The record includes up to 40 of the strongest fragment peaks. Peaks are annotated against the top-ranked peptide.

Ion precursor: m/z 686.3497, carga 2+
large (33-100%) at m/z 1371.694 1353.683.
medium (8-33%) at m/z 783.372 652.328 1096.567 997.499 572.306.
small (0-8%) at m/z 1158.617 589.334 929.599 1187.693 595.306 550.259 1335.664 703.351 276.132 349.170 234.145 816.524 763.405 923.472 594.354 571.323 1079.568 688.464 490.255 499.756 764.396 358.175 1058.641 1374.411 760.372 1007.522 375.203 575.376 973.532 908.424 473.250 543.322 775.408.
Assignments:
y2 +SK	234.145
y3 +D	349.170
y5 +FV	595.306
y6 +G	652.328
y7 +M	783.372
y8 +K(+86.04)	997.499
y9 +V	1096.567
b2 +QF	276.132
b3 +V	375.203
b4 +K(+86.04)	589.334
y8-H2O++	490.255
b3-NH3	358.175
b4-H2O	571.323
b4-NH3	572.306
b5-NH3	703.351
b6-NH3	760.372
precursor	1371.694
First choice: QFVK(+86.04)MGFVDSK (0.90)
Mods: hydroxyisobutyrylation on K4
Molecular formula: C63H98N14O18S
Explained intensity: 64%
Bond coverage: 7 of 10
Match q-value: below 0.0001
From protein: Dipeptidyl peptidase 4 (Dpp4, P28843)
Protein's organism: Mus musculus
Neutral mass: 1370.685 Da

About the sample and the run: Source organism: Mus musculus. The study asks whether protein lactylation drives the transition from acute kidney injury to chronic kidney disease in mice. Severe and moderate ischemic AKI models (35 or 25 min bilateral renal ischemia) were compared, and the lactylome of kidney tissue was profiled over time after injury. Recorded for this sample: material: kidney. Cleavage enzyme: trypsin. Spectra were acquired on timsTOF Pro. Fragments with a clear isotope pattern were recalculated as singly charged ions.